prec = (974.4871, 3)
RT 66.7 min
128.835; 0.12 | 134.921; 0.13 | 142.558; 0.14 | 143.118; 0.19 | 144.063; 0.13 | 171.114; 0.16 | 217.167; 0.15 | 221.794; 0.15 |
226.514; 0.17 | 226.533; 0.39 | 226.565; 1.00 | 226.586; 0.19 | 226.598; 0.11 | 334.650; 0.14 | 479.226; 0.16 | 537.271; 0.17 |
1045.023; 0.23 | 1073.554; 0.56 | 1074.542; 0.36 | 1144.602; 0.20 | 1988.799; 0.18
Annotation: 143.118 -> a2, 171.114 -> b2, 537.271 -> y10^2, 1073.554 -> y10, 1144.602 -> y11
Peptide: GLSC(cam)VFAVPHPSSPAAAQAPSNADTVLEK
Conf.: possible

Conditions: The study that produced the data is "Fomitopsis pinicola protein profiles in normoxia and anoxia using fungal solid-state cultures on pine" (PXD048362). Sample source (organism): Fomitopsis pinicola. Proteins were digested with trypsin. MS instrument: Orbitrap Exploris 480.